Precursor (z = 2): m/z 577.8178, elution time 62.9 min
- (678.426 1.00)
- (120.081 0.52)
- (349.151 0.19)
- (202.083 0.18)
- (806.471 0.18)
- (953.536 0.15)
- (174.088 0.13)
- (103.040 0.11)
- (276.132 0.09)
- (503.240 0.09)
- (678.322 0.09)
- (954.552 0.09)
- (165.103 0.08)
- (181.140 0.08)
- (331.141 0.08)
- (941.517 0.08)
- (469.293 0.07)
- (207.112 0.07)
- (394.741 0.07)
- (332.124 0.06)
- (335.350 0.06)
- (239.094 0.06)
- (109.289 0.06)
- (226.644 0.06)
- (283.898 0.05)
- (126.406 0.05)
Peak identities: 181.140 y1 +R(+6), 678.426 y6, 806.471 y7 +Q, 202.083 b2 +NS, 349.151 b3 +F, 394.741 y7-H2O(2+), 331.141 b3-H2O, 332.124 b3-NH3, 174.088 a2, 276.132 internal FQ, 120.081 imm F
Suggested sequence: NSFQPISSLR(+6) [80%]

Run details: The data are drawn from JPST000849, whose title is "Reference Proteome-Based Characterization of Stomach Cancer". Sample source (organism): Homo sapiens. The protein sample was treated with trypsin for digestion. Data were collected with HCD fragmentation on Q Exactive.